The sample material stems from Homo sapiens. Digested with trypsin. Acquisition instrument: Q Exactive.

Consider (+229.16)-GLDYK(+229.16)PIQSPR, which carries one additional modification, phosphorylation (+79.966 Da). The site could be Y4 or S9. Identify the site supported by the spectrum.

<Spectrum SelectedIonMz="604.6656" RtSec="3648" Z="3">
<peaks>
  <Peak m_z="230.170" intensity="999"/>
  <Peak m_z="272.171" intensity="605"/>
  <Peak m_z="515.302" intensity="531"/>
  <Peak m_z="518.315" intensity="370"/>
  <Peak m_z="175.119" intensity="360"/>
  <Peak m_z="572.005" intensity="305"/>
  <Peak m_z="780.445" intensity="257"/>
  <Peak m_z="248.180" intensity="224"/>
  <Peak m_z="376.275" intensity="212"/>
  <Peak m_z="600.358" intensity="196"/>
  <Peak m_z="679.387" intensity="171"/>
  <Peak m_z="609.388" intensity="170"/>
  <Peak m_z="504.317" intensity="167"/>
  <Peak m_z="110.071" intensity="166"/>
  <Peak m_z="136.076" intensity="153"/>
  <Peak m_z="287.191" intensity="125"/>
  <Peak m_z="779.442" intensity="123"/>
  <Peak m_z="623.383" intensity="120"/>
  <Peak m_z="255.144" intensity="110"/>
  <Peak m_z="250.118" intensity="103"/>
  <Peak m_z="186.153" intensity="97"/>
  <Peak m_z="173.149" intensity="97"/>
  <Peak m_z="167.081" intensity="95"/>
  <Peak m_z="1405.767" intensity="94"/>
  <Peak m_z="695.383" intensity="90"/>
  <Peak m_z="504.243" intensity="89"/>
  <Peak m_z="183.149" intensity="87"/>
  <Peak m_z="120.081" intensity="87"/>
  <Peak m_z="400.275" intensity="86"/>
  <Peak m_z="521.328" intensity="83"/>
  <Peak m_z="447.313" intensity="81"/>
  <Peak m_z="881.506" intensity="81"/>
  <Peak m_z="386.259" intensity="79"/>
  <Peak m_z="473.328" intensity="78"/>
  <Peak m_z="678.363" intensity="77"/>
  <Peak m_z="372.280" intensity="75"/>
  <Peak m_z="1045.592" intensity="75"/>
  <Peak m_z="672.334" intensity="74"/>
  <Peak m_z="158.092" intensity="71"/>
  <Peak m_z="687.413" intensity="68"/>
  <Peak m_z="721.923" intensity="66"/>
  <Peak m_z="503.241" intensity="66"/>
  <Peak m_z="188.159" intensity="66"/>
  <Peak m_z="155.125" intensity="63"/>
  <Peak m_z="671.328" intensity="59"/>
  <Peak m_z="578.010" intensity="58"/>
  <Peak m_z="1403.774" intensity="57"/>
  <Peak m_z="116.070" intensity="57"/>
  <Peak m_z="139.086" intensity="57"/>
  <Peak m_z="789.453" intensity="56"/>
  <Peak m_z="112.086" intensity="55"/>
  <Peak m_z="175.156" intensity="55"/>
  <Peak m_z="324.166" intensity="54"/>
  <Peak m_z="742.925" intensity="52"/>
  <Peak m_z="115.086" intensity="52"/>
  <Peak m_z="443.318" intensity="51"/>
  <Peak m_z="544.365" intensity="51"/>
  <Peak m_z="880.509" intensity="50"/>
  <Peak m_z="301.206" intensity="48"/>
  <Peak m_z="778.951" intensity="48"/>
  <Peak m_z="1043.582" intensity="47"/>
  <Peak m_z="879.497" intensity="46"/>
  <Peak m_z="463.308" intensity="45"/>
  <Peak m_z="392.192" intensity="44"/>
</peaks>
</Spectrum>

S9 accounts for b5^2+ at 518.315, b7^2+ at 623.383 and b4 at 678.363, which Y4 cannot do. Modification site S9, peptide (+229.16)-GLDYK(+229.16)PIQS(+79.97)PR.

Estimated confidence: 99%
What each peak is:
mz,ion
230.170,tag ion
272.171,y2
515.302,b3
518.315,b5^2+
175.119,y1
572.005,p-98^3+
600.358,y8-98^2+
679.387,y6-98
136.076,imm. Y
287.191,b1
623.383,b7^2+
255.144,y2-17
400.275,b2
521.328,int YK(+229.16)
678.363,b4
372.280,a2
158.092,y1-17
687.413,b8^2+
721.923,b9-98^2+
112.086,imm. R-17